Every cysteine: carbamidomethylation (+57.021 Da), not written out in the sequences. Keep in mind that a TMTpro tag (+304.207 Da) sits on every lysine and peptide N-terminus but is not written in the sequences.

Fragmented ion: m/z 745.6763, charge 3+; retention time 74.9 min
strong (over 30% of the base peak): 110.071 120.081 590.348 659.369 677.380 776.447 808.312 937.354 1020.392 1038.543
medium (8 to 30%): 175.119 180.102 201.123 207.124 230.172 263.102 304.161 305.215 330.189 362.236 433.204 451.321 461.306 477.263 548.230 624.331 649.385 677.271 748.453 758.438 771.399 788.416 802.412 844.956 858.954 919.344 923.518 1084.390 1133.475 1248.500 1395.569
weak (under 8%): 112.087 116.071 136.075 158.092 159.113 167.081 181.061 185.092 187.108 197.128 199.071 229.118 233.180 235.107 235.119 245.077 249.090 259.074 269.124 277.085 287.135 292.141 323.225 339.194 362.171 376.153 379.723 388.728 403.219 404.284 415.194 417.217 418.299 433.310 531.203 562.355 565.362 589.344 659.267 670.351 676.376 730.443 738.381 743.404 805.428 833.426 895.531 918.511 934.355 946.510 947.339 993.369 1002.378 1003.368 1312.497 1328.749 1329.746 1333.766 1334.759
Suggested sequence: GVESVFDIM(ox)EMEDEER [almost certain, 99%]
Theoretical neutral mass: 2234.0044 Da | Species: Homo sapiens
Annotated peaks: {"112.087": "immonium R-NH3", "120.081": "immonium F", "158.092": "y1-NH3", "159.113": "SV-CO internal", "175.119": "y1", "187.108": "SV internal", "201.123": "VE-CO internal", "229.118": "VE internal", "235.107": "FD-CO internal", "245.077": "ED internal", "249.090": "M(ox)E-CO internal", "259.074": "M(ox)E-H2O internal", "263.102": "FD internal", "277.085": "M(ox)E internal", "287.135": "y2-NH3", "304.161": "y2", "305.215": "tag ion", "362.171": "VFD internal", "362.236": "b1", "376.153": "DIM(ox) internal", "415.194": "y3-H2O", "433.204": "y3", "433.310": "a2", "461.306": "b2", "531.203": "y4-NH3", "548.230": "y4", "562.355": "a3", "590.348": "b3", "649.385": "a4", "659.267": "y5-H2O", "659.369": "b4-H2O", "677.271": "y5", "677.380": "b4", "748.453": "a5", "758.438": "b5-H2O", "776.447": "b5", "808.312": "y6", "919.344": "y7-H2O", "923.518": "b6", "937.354": "y7", "1020.392": "y8-CH4SO", "1038.543": "b7", "1084.390": "y8", "1133.475": "y9-CH4SO", "1248.500": "y10-CH4SO", "1312.497": "y10", "1395.569": "y11-CH4SO"}

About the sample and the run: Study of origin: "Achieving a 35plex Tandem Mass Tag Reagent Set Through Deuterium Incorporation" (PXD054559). The biological source of the sample is Homo sapiens. Conditions of this sample: material: cells. For digestion, trypsin was used. The method of fragmentation was HCD.